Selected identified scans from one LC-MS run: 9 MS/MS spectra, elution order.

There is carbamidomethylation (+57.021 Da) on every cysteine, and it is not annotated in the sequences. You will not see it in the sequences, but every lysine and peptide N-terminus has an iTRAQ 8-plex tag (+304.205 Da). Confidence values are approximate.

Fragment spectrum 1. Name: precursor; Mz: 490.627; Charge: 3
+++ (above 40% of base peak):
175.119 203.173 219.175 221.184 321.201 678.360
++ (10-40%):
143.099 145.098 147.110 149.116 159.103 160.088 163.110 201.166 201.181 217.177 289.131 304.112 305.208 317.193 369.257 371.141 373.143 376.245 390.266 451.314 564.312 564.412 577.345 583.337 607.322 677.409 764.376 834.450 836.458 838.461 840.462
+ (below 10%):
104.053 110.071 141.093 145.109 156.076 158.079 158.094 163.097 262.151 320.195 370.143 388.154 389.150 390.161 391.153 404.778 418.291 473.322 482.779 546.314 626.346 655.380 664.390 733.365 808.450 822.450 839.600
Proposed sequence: KAMVDAAR (prob. 90%)
Formula: C49[13C]14H112N18[15N]2O17S
Stretches of unproven order: M3-D5
Interpreted peaks:
y1	175.119
y3	317.193
y7	733.365
b1(2+)	369.257
b2(2+)	404.778
b5(2+)	577.345
y1-NH3	158.094
Imm-M	104.053

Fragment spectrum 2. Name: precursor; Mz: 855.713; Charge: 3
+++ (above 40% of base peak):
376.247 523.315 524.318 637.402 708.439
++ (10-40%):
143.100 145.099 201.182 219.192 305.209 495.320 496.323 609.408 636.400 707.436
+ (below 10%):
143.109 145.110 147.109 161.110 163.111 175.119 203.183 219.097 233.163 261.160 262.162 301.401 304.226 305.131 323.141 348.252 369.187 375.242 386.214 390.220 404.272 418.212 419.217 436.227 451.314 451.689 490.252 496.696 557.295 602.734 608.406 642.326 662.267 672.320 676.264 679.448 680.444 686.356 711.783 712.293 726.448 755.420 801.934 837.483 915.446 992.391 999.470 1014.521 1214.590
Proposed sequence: HDDCCPDFAEVCLGAQPGGR (prob. 90%)
Formula: C98[13C]7H161N32[15N]O36S3
Source protein: SMB domain-containing protein (C7M84_007114, A0A3R7STI2)
Stretches of unproven order: H1-D2, P6-D7, G14-Q16, P17-G19
Interpreted peaks:
y1	175.119
y4	386.214
y7	642.326
y8	755.420
y9	915.446
y10	1014.521
y12	1214.590
b2	557.295
b3	672.320
b5	992.391
b5(2+)	496.696
b7(2+)	602.734
b8(2+)	676.264
b9(2+)	711.783
y4-NH3	369.187
whole tag	305.209

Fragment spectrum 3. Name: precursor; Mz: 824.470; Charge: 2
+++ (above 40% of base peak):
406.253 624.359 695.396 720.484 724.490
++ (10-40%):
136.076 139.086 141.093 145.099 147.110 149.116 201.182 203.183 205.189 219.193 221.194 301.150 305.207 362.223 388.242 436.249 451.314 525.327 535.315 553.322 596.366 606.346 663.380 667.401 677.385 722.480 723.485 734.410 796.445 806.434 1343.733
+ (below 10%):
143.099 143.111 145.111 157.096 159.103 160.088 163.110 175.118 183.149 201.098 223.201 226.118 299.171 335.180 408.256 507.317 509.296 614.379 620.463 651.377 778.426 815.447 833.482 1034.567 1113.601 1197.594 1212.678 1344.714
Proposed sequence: MVQAVSNYK (prob. 90%)
Formula: C59[13C]14H122N18[15N]2O20S
Source protein: Mannose-P-dolichol utilization defect 1 protein homolog (C7M84_005478, A0A3R7P5G3)
Stretches of unproven order: S6-N7
Interpreted peaks:
y1	451.314
y2	614.379
y4	815.447
y7	1113.601
y8	1212.678
b1	436.249
b2	535.315
b3	663.380
b4	734.410
b5	833.482
b7	1034.567
b8	1197.594
y2-H2O	596.366
a1	408.256
a2	507.317
Imm-Y	136.076

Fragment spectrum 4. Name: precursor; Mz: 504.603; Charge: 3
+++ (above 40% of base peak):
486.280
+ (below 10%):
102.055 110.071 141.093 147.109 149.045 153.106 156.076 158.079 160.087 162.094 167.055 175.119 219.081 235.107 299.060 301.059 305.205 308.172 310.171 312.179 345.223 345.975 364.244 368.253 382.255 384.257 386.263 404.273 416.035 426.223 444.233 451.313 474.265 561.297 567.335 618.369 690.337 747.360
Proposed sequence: VVDFGESEAVR (prob. 90%)
Formula: C59[13C]7H106N17[15N]O22
Stretches of unproven order: V1-D3, A9-V10
Interpreted peaks:
y1	175.119
y3	345.223
y4	474.265
y5	561.297
y6	690.337
y7	747.360
b3	618.369
Imm-E	102.055

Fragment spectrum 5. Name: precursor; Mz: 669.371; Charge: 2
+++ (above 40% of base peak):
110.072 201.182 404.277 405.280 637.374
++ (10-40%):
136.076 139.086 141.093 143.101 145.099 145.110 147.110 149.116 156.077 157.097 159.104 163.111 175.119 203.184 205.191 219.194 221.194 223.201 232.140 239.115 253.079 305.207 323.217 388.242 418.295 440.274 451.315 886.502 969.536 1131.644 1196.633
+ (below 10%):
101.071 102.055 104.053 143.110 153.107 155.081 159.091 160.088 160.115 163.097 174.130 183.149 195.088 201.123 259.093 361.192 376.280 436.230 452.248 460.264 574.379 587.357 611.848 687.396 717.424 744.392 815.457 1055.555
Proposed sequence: M[Oxidation]AVELLEGR (prob. 90%)
Formula: C50[13C]7H100N15[15N]O18S
Source protein: Calcium-activated chloride channel regulator-1-like protein (A0A7U3TPT3)
Stretches of unproven order: V3-E4, L5-E7
Interpreted peaks:
y1	175.119
y2	232.140
y5	587.357
y7	815.457
y8	886.502
b1	452.248
b4-CH4SO	687.396
parent-CH4SO(2+)	637.374
Imm-E	102.055
Imm-M	104.053

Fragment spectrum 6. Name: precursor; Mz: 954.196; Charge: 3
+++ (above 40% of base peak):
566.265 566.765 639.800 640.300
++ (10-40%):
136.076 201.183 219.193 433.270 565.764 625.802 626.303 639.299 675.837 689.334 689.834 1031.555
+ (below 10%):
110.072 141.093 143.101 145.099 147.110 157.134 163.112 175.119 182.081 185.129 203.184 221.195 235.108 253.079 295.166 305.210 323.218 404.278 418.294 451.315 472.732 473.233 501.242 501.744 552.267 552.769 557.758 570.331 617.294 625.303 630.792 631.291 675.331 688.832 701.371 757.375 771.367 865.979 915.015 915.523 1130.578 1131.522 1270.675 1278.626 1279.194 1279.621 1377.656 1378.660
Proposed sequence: QELELDEHKVPIEELFQR (prob. 90%)
Formula: C114[13C]14H206N32[15N]2O39
Stretches of unproven order: E2-D6, E7-K9, P11-Q17
Interpreted peaks:
y1	175.119
y8	1031.555
y12(2+)	915.015
b1	433.270
b9(2+)	865.979
b10(2+)	915.523
Imm-H	110.072

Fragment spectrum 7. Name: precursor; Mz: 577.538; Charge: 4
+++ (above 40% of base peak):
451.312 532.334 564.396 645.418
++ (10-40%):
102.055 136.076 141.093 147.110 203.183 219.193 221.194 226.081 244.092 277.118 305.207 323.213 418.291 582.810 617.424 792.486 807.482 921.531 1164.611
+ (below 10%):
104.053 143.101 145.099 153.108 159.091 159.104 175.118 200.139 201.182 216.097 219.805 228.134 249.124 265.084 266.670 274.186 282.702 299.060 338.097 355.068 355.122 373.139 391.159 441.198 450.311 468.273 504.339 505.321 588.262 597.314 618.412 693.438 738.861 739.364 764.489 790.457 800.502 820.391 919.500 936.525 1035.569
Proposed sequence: YEAYFSRPDIDGWEVR (prob. 90%)
Formula: C99[13C]7H151N26[15N]O31
Stretches of unproven order: F5-E14
Interpreted peaks:
y1	175.118
y2	274.186
y12(2+)	738.861
y13(2+)	820.391
b1	468.273
b2	597.314
Imm-E	102.055
Imm-Y	136.076
Imm-W	159.091
y12(2+) iso1	739.364

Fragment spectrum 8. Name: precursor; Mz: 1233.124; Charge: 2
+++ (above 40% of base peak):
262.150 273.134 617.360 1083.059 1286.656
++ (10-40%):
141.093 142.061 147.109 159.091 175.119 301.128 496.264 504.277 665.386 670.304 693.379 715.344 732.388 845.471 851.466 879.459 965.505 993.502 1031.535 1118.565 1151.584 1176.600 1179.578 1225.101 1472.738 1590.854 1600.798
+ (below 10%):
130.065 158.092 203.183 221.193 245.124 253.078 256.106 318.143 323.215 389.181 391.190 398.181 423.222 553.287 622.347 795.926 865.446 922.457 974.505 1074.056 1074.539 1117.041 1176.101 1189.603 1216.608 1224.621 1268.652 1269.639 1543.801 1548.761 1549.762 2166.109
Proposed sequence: NWPYGAWPASGEIDILESR (prob. 99%)
Formula: C106[13C]7H165N28[15N]O33
Stretches of unproven order: N1-Y4, G5-A6
Interpreted peaks:
y1	175.119
y2	262.150
y3	391.190
y4	504.277
y5	617.360
y6	732.388
y7	845.471
y8	974.505
y9	1031.535
y10	1118.565
y11	1189.603
y12	1286.656
y13	1472.738
y15	1600.798
b4	865.446
b6	993.502
b7	1179.578
y1-NH3	158.092
y2-NH3	245.124
y12-H2O	1268.652
y12-NH3	1269.639
a7	1151.584
parent-NH3(2+)	1224.621
internal PYG	318.143
internal PYGA	389.181
Imm-W	159.091

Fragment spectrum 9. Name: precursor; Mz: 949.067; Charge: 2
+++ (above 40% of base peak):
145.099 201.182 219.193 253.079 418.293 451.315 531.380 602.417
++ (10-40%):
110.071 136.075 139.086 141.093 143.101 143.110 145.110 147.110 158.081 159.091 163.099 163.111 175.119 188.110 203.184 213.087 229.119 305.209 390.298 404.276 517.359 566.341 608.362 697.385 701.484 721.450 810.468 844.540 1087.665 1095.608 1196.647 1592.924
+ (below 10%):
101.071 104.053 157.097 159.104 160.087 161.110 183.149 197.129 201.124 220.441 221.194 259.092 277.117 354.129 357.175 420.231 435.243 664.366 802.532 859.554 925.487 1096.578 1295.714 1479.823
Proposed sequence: LLAVTGLDLMDK (prob. 99%)
Formula: C71[13C]14H149N19[15N]2O24S
Source protein: Fibronectin type-III domain-containing protein (C7M84_009145, A0A3R7PHX2)
Stretches of unproven order: none
Interpreted peaks:
y1	451.315
y2	566.341
y3	697.385
y4	810.468
y5	925.487
y7	1095.608
y8	1196.647
y9	1295.714
y11	1479.823
b1	418.293
b2	531.380
b3	602.417
b4	701.484
b5	802.532
b6	859.554
b8	1087.665
a1	390.298
Imm-M	104.053
whole tag	305.209

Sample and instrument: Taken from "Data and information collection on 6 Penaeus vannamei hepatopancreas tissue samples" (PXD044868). Species sampled: Penaeus vannamei. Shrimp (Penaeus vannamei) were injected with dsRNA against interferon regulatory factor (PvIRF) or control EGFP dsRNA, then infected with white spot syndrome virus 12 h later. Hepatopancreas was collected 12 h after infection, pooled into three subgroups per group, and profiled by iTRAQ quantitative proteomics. The sample: material: hepatopancreas; treatment: white spot syndrome virus infection; time: 12 h post infection. Proteins were digested with trypsin. Note that the instrument was Q Exactive HF.